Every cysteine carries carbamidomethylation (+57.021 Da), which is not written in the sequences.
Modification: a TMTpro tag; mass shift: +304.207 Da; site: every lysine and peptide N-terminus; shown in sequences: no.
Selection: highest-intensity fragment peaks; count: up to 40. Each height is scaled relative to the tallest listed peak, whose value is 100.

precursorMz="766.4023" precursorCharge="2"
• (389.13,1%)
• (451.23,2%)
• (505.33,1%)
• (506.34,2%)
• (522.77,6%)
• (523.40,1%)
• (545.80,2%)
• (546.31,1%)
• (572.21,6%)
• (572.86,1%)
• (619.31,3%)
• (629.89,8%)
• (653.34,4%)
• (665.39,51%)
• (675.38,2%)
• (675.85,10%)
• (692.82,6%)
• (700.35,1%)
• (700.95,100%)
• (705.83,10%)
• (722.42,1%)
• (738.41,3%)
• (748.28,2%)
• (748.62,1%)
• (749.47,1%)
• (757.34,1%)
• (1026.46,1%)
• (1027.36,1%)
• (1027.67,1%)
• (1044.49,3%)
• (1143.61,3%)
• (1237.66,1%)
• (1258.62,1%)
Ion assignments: b7+ = 1143.61; b6+ = 1044.49; b8+ = 1258.62
Best hit: TFYDNVVDAAL (more likely than not)

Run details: Species: Streptomyces formicae. Sample conditions: material: whole-cell biomass; medium: SFM agar; time: 5 days growth. Digestion enzyme: trypsin. Measured on Orbitrap Eclipse (CID). The fragment scans are low resolution (about ±0.5 m/z).